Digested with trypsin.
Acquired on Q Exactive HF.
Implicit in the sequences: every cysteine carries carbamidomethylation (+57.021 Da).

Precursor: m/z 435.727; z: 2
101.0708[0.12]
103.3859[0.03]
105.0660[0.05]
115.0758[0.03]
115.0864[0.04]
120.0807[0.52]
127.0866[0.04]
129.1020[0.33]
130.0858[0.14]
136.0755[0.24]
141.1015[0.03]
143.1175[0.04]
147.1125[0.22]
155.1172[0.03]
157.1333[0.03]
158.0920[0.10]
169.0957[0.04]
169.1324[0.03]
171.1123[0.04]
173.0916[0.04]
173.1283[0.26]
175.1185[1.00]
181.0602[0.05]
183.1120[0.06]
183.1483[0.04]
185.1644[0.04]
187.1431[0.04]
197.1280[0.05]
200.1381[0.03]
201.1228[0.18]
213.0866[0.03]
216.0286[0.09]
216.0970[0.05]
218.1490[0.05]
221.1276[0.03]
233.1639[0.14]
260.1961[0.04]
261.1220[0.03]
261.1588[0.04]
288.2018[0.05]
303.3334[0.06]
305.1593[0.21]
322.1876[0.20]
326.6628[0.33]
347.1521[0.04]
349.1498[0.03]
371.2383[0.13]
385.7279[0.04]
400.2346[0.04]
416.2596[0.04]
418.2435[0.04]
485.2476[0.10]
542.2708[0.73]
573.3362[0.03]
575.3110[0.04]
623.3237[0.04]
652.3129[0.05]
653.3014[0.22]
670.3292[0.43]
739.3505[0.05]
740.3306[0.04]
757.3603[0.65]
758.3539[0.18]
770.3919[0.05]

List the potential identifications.
LSQGYFR
Confidence: 0.99

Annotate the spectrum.
y1 (175.1185); y2 (322.1876); y3 (485.2476); y4 (542.2708); y5 (670.3292); y6 (757.3603); b2 (201.1228); y1-NH3 (158.0920); y2-NH3 (305.1593); y5-NH3 (653.3014); y6-H2O (739.3505); y6-NH3 (740.3306); b2-H2O (183.1120); a2 (173.1283); SQ internal (216.0970); QGY internal (349.1498); immonium Q (101.0708); immonium F (120.0807); immonium Y (136.0755)

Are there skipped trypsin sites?
No, none.

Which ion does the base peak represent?
The ion y1 accounts for m/z 175.1185: the last residue (R), charge 1+.

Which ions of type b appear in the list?
b2.

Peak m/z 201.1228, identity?
It is b2 at m/z 201.1228: the first 2 residues (LS), charge 1+.